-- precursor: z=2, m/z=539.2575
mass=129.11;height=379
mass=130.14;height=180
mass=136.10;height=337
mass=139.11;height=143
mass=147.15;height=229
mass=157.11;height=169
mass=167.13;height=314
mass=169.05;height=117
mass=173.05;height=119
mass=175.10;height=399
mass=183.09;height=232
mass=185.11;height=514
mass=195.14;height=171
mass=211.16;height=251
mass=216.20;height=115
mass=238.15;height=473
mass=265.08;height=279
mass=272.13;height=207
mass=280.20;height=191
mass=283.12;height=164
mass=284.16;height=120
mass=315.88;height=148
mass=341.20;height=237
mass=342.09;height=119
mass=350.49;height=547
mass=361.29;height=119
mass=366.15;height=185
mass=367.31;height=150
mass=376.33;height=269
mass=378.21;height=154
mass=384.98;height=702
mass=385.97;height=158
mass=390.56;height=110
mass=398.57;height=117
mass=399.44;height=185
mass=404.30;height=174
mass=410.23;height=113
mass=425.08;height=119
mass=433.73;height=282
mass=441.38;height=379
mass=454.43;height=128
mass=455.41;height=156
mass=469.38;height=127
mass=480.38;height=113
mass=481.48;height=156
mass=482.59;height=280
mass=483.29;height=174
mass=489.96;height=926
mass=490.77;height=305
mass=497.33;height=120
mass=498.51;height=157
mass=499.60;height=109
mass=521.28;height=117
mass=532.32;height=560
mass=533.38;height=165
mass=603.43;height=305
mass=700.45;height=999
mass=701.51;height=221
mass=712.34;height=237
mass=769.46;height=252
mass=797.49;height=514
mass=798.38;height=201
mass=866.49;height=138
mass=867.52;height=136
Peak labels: 175.10 = y1+ | 404.30 = y3+ | 532.32 = y4+ | 603.43 = y5+ | 700.45 = y6+ | 211.16 = b2+ | 378.21 = b3+ | 157.11 = y1-H2O+ | 769.46 = y7-H3PO4+ | 866.49 = y8-H3PO4+ | 280.20 = b3-H3PO4+ | 183.09 = a2+ | 489.96 = precursor-H3PO4++ | 533.38 = y4+ isotope | 701.51 = y6+ isotope
Ranking:
* LPS[Phospho]PAQTQR, probability 0.99
Modified residues: phosphorylation on S3
Formula: C42H73N14O17P
Error: -1.0 ppm
Explained intensity: 32%
Taxon: Mus musculus
Measured neutral mass: 1076.500 Da
Residues the ladder does not order: L1-P2, T7-Q8

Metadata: Organism: Mus musculus. Acquired on Orbitrap Fusion Lumos. The fragment scans are low resolution (about ±0.5 m/z).